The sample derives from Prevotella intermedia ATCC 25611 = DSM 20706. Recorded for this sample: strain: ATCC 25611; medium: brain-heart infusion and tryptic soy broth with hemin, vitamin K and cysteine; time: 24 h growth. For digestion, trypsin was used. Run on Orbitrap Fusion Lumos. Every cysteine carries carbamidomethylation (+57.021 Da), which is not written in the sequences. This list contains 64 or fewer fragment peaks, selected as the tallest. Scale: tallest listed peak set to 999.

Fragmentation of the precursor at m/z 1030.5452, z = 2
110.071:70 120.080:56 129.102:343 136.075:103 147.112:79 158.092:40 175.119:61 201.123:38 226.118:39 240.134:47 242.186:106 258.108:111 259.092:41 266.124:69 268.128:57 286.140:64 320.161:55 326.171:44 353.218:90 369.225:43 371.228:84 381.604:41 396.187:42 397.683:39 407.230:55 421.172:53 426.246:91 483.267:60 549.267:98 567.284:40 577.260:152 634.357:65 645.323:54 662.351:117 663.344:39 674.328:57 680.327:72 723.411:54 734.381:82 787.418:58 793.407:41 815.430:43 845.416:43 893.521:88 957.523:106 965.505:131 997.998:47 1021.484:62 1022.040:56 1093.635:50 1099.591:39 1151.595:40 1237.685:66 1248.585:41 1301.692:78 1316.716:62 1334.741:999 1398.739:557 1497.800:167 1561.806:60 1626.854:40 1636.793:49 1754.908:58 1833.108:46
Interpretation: LKEQYPGSTVGILTM[Oxidation]GPPR
Posterior probability: 0.99
Modifications: oxidation on M15
Elemental formula: C91H150N24O28S
Calculated monoisotopic mass: 2059.0772 Da
Cleavages seen: 11 of 18
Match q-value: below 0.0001
Order taken from the database: L1-K2, G7-V10, G11-I12, T14-M15
Assigned peaks:
136.075,immonium Y
158.092,y1-NH3
175.119,y1
242.186,b2
353.218,b3-H2O
369.225,y3
371.228,b3
421.172,internal-EQY
426.246,y4
549.267,internal-KEQY
634.357,a5
645.323,b5-NH3
662.351,b5
674.328,y6
723.411,y7-CH4SO
787.418,y7
893.521,y9-CH4SO
957.523,y9
1022.040,p-NH3^2
1093.635,y11-CH4SO
1237.685,y13-CH4SO
1301.692,y13
1334.741,y14-CH4SO
1398.739,y14
1497.800,y15-CH4SO
1561.806,y15
1754.908,y17-CH4SO